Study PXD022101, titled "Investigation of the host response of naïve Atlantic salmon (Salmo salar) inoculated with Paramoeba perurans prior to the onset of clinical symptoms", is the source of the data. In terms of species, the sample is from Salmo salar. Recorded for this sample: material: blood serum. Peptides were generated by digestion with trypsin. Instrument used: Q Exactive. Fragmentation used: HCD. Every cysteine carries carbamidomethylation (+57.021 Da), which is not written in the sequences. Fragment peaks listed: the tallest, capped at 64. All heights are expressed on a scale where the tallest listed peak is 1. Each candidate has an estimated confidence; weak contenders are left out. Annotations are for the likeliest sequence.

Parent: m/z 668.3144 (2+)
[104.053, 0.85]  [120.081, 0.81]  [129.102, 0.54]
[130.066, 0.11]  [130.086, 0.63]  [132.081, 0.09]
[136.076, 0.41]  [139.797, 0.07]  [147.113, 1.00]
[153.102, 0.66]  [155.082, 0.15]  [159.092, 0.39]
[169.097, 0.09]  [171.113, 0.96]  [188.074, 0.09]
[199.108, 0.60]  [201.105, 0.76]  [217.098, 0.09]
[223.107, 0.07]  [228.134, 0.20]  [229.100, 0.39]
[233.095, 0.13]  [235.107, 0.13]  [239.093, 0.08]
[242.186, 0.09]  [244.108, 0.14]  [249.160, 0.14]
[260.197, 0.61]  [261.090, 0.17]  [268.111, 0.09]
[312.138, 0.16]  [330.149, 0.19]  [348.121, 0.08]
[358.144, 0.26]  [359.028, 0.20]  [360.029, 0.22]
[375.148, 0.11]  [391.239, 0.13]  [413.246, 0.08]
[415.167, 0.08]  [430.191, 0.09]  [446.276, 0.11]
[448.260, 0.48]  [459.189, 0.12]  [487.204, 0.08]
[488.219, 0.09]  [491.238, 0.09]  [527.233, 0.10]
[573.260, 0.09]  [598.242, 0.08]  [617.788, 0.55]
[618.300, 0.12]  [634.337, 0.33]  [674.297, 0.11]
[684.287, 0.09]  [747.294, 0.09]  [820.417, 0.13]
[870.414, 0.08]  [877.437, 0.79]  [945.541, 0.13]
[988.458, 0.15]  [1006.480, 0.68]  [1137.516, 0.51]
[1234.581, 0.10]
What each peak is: 147.113 y1 +K, 260.197 y2 +I, 391.239 y3 +M, 448.260 y4 +G, 634.337 y5 +W, 820.417 y6 +W, 877.437 y7 +G, 1006.480 y8 +E, 1137.516 y9 +M, 1234.581 y10 +P, 617.788 y10^2, 199.108 b2 +TP, 330.149 b3 +M, 459.189 b4 +E, 129.102 y1-18, 130.086 y1-17, 242.186 y2-18, 988.458 y8-18, 312.138 b3-18, 684.287 b6-18, 171.113 a2, 201.105 int PM-28, 229.100 int PM, 233.095 int ME-28, 244.108 int GW, 261.090 int ME, 358.144 int PME, 375.148 int WGM, 415.167 int PMEG, 104.053 Imm-M, 159.092 Imm-W
Peptide: TPMEGWWGMIK, near certain, 99%
Chemical formula: C62H90N14O15S2
Calculated monoisotopic mass: 1334.6152 Da
Precursor mass error: -0.7 ppm
Bond coverage: 10 of 10
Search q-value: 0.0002
Order not shown by the fragments: none